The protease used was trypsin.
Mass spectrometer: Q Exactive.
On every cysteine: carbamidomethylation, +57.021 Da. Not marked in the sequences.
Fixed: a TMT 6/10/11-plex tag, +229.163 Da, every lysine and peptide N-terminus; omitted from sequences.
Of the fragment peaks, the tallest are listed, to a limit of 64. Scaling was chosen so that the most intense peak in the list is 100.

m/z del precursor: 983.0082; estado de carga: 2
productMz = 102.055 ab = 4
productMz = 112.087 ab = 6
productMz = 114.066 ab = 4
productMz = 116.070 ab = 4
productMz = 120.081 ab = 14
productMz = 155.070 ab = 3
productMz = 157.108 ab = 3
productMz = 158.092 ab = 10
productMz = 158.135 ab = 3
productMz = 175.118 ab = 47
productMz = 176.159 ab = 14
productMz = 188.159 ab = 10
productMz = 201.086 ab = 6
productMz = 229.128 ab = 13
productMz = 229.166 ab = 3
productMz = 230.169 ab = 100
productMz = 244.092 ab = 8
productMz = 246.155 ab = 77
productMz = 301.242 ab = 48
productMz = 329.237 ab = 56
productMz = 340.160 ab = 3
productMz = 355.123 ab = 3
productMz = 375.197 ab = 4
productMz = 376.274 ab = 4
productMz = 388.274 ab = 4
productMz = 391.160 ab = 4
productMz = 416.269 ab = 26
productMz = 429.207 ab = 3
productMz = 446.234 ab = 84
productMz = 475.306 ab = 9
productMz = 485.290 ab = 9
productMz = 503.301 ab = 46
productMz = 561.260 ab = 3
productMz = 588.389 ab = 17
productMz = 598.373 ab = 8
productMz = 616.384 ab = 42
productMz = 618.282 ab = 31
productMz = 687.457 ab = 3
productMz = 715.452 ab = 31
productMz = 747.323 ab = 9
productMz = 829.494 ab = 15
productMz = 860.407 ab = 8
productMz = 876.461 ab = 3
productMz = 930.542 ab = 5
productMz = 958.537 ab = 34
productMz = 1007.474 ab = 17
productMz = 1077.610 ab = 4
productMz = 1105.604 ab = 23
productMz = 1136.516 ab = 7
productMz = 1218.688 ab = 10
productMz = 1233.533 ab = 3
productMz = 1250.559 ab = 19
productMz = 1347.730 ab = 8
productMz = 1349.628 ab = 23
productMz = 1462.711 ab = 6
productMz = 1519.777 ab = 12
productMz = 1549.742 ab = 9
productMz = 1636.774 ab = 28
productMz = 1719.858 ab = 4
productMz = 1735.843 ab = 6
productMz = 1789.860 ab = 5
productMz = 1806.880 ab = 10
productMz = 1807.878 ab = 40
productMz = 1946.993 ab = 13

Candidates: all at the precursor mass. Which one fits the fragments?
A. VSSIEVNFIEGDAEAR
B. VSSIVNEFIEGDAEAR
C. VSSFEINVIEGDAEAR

Result: B, VSSIVNEFIEGDAEAR.

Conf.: 0.99
Assignments: y1 = 175.118 | y2 = 246.155 | y3 = 375.197 | y4 = 446.234 | y5 = 561.260 | y6 = 618.282 | y7 = 747.323 | y8 = 860.407 | y9 = 1007.474 | y10 = 1136.516 | y11 = 1250.559 | y12 = 1349.628 | y13 = 1462.711 | y14 = 1549.742 | y15 = 1636.774 | b1 = 329.237 | b2 = 416.269 | b3 = 503.301 | b4 = 616.384 | b5 = 715.452 | b6 = 829.494 | b7 = 958.537 | b8 = 1105.604 | b9 = 1218.688 | b10 = 1347.730 | b12 = 1519.777 | b14 = 1719.858 | y1-H2O = 157.108 | y1-NH3 = 158.092 | y2-NH3 = 229.128 | y4-NH3 = 429.207 | y11-NH3 = 1233.533 | b3-H2O = 485.290 | b4-H2O = 598.373 | a1 = 301.242 | a2 = 388.274 | a3 = 475.306 | a4 = 588.389 | a5 = 687.457 | a7 = 930.542 | a8 = 1077.610 | AE internal = 201.086 | NE internal = 244.092 | NEF internal = 391.160 | E immonium = 102.055 | R-NH3 immonium = 112.087 | F immonium = 120.081 | whole tag = 230.169